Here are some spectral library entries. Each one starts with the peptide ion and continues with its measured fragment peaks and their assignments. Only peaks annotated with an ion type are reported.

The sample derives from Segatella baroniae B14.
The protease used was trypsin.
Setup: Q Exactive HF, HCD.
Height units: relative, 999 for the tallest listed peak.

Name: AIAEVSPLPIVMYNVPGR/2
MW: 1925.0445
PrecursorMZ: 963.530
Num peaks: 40
136.076 24 imm(Y)
157.133 132 a2
173.092 27 int. AE-CO
175.119 27 y1
183.149 70 int. PL-CO
185.128 177 b2
201.087 200 int. AE
211.144 68 int. PL
254.149 20 int. VPG
256.165 158 b3
298.175 33 int. SPL
300.155 139 int. AEV
310.212 40 int. PIV
312.165 26 y3-NH3
314.171 48 int. IAE
329.193 262 y3
357.214 61 a4
385.207 231 b4
387.186 52 int. AEVS
428.263 40 y4
456.282 52 a5
484.279 62 b5
520.351 19 int. PLPIV
542.304 59 y5
553.297 25 b6-H2O
571.308 53 b6
573.310 81 y10^2+
668.362 33 b7
705.367 94 y6
781.445 25 b8
836.406 156 y7
935.476 149 y8
1048.557 30 y9
1145.613 698 y10
1258.698 71 y11
1355.750 999 y12
1442.781 737 y13
1541.851 163 y14
1670.899 33 y15
1741.936 29 y16
Estimated probability: 99%

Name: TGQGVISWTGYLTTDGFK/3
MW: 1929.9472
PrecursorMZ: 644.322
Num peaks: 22
136.076 565 imm(Y)
147.113 210 y1
159.076 100 b2
159.092 354 imm(W)
287.135 123 b3
344.156 85 b4
351.203 392 y3
415.231 112 a5
426.199 140 b5-NH3
443.226 195 b5
466.232 186 y4
538.302 75 b6-H2O
556.311 108 b6
567.277 366 y5
668.325 999 y6
763.400 87 y7-H2O
781.410 690 y7
944.476 253 y8
969.475 82 b10-H2O
983.480 73 y9-H2O
1001.494 674 y9
1102.545 267 y10
Estimated probability: 99%

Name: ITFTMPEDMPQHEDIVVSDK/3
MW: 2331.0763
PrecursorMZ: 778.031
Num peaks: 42
187.144 171 a2
197.128 96 b2-H2O
199.108 38 int. PE-CO
215.139 148 b2
221.128 165 int. TF-CO
226.118 38 int. PQ
227.102 51 int. PE
231.113 120 int. TF-H2O
249.123 150 int. TF
262.140 98 y2
342.129 388 int. PED
344.197 98 b3-H2O
349.171 340 y3
445.245 101 b4-H2O
448.240 211 y4
463.256 54 b4
473.169 165 int. MPED
547.309 100 y5
576.291 43 b5-H2O
594.292 32 b5
607.246 44 int. PQHED
633.819 141 y11^2+
660.393 81 y6
699.341 137 y12^2+
720.333 53 int. PQHEDI
756.854 71 y13^2+
775.421 73 y7
821.378 55 y14^2+
860.897 61 y15-H2O^2+
869.901 999 y15^2+
904.462 101 y8
935.421 188 b8
985.945 96 y17^2+
1041.520 158 y9
1059.477 90 y18^2+
1169.576 32 y10
1248.618 29 y11-H2O
1266.632 504 y11
1291.563 136 b11
1397.672 77 y12
1512.698 58 y13
1738.799 138 y15
Estimated probability: 99%